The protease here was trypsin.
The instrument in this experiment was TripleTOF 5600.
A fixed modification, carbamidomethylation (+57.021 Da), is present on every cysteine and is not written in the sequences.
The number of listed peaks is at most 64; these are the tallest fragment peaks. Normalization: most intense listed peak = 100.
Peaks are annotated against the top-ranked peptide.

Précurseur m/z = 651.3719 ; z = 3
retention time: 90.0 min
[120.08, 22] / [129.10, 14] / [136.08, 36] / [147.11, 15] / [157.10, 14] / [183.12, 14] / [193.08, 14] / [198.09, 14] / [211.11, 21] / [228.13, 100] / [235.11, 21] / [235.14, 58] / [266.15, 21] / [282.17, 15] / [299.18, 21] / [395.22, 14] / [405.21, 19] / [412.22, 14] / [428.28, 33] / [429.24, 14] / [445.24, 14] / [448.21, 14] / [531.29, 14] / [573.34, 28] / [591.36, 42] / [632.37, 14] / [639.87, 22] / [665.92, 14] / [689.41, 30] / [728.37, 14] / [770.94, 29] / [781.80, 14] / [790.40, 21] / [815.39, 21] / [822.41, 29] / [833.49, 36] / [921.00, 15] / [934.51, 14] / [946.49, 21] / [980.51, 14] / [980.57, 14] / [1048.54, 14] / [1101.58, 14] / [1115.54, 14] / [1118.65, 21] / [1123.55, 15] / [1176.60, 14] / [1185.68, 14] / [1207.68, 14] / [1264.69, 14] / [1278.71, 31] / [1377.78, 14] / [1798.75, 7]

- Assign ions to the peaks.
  {"428.28": "y4", "591.36": "y5 +Y", "833.49": "y7 +NK", "980.57": "y8 +F", "1207.68": "y10 +NL", "1278.71": "y11 +A", "639.87": "y11^2+", "1377.78": "y12 +V", "689.41": "y12^2+", "770.94": "y13^2+ +Y", "228.13": "b2 +LN", "129.10": "y1-18", "211.11": "b2-17", "395.22": "b4-17"}

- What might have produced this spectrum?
  LNLAYVANLFNKYPALK
Match confidence: 99%